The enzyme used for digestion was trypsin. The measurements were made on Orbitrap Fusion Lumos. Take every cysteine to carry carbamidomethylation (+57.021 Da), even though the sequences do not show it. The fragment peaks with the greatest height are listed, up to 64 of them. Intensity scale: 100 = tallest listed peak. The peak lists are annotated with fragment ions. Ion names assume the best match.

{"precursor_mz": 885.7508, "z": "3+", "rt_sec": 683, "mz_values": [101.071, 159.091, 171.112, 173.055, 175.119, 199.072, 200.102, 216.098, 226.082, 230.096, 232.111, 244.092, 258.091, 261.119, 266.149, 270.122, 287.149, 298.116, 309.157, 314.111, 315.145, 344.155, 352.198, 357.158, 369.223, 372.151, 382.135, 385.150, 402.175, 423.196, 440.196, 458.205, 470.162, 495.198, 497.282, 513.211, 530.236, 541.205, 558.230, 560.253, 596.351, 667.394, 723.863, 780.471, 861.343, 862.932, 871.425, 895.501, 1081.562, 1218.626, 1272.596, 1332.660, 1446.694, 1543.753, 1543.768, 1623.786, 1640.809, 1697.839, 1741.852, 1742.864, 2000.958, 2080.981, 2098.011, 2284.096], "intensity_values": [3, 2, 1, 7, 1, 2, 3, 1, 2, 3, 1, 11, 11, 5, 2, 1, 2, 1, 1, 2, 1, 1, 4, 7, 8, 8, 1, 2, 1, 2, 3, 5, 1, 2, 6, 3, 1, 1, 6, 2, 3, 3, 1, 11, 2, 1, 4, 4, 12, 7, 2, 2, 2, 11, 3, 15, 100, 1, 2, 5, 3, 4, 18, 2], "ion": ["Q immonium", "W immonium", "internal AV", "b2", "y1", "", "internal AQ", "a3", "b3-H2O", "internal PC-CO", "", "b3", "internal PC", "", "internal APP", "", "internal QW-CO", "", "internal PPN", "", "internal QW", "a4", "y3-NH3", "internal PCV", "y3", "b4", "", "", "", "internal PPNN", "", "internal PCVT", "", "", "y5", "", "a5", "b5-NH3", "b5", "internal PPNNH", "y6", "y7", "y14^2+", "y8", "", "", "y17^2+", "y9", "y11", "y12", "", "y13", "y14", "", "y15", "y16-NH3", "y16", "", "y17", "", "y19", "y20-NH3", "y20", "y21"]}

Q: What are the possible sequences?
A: DGAQWPCVTPPNNHGEDLAVGAPPR
Certainty: near certain

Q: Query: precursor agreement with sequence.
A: The calculated m/z equals 885.7505; accordingly, the error equals +0.4 ppm.